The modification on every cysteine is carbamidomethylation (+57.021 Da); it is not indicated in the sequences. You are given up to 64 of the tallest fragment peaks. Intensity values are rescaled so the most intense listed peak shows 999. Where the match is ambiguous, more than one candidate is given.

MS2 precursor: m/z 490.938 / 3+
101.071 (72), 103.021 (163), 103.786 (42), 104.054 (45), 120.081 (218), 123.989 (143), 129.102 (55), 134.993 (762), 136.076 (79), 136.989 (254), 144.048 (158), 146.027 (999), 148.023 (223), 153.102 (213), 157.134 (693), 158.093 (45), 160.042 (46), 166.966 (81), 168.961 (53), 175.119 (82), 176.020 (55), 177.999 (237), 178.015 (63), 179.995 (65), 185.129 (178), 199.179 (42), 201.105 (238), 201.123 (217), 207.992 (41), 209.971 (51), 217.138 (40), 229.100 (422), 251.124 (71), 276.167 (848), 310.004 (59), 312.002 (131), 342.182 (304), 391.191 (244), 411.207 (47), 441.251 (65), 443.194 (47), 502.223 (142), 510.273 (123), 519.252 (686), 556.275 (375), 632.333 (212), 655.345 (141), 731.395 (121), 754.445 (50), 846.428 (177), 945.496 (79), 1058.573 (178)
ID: AIPMLVDVLQDTR, high
Monoisotopic mass: 1469.7912 Da; Intensity explained: 47%; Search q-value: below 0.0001; Protein: Deoxyhypusine hydroxylase (DOHH, Q9BU89); Organism: Homo sapiens; Residues the ladder does not order: A1-I2, P3-M4
Peak identities:
imm. Q: 101.071
imm. M: 104.054
a2: 157.134
y1-NH3: 158.093
y1: 175.119
b2: 185.129
y4-H2O 2+: 251.124
y2: 276.167
internal IPM: 342.182
y3: 391.191
internal PMLV: 441.251
y4-NH3: 502.223
y4: 519.252
internal PMLVD: 556.275
y5: 632.333
internal PMLVDV: 655.345
y6: 731.395
y7: 846.428
y8: 945.496
y9: 1058.573

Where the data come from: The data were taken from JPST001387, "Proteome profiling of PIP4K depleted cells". Species: Homo sapiens. The sample: strain: U2OS; material: cells. The peptides come from proteins digested with trypsin. The measurements were made on Q Exactive.